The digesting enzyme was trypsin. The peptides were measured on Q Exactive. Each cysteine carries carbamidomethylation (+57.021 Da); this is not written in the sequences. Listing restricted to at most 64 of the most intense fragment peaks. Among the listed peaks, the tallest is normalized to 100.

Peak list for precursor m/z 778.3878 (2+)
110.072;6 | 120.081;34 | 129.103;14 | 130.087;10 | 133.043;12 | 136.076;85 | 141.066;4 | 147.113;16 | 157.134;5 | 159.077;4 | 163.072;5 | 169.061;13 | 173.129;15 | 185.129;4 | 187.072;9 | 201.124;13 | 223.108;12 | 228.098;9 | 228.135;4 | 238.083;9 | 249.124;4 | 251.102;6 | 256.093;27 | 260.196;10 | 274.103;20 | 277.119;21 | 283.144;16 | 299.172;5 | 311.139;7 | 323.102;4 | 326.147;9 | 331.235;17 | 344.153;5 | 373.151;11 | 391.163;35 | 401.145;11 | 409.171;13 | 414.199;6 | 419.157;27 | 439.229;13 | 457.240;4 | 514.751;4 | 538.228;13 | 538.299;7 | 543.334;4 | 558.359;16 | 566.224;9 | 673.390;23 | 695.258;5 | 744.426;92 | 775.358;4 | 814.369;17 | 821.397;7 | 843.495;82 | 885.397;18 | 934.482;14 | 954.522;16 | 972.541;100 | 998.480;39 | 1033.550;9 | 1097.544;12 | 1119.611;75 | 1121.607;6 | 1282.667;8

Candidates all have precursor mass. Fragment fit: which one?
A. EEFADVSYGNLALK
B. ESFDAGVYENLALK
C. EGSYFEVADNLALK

C (EGSYFEVADNLALK).

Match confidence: 0.99
Peak labels: 147.11 -> y1 | 260.20 -> y2 | 331.24 -> y3 | 558.36 -> y5 | 673.39 -> y6 | 744.43 -> y7 | 843.50 -> y8 | 972.54 -> y9 | 1119.61 -> y10 | 1282.67 -> y11 | 187.07 -> b2 | 274.10 -> b3 | 129.10 -> y1-H2O | 130.09 -> y1-NH3 | 954.52 -> y9-H2O | 169.06 -> b2-H2O | 256.09 -> b3-H2O | 419.16 -> b4-H2O | 566.22 -> b5-H2O | 159.08 -> a2 | 157.13 -> LA-CO internal | 185.13 -> LA internal | 223.11 -> SY-CO internal | 228.14 -> NL internal | 249.12 -> FE-CO internal | 251.10 -> SY internal | 277.12 -> FE internal | 283.14 -> YF-CO internal | 299.17 -> NLA internal | 311.14 -> YF internal | 414.20 -> ADNL internal | 120.08 -> imm(F) | 136.08 -> imm(Y)